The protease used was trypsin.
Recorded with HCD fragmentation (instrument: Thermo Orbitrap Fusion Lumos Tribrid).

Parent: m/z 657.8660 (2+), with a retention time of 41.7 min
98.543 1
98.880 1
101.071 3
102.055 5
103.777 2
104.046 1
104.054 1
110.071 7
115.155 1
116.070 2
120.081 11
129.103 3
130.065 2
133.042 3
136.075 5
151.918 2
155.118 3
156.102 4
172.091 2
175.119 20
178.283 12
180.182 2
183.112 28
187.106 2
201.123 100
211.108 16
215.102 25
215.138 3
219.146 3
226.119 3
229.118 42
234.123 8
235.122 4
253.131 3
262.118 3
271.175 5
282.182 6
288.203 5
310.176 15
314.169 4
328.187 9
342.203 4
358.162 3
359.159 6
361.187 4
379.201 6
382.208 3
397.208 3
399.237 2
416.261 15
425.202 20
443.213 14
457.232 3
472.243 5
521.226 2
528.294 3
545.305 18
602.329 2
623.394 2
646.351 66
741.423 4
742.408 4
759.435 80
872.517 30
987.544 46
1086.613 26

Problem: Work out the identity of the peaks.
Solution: 101.071 is immonium Q; 102.055 is a1; 175.119 is y1; 187.106 is int VD-CO; 201.123 is a2; 211.108 is b2-H2O; 215.102 is int VD; 215.138 is int LT; 229.118 is b2; 271.175 is y2-NH3; 288.203 is y2; 310.176 is b3-H2O; 314.169 is int VVD; 328.187 is b3; 342.203 is int DIL; 399.237 is y3-NH3; 416.261 is y3; 425.202 is b4-H2O; 443.213 is b4; 472.243 is int LTEQ; 545.305 is y4; 646.351 is y5; 741.423 is y6-H2O; 742.408 is y6-NH3; 759.435 is y6; 872.517 is y7; 987.544 is y8; 1086.613 is y9

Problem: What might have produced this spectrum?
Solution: {"EVVDILTEQLR": 0.99}

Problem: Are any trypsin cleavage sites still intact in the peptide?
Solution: No.

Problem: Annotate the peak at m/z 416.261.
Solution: The signal at m/z 416.261 is annotated y3: the last 3 residues (QLR), charge 1+.

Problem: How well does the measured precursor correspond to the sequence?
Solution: The mass error is -1.2 ppm, as the calculated m/z is 657.8668.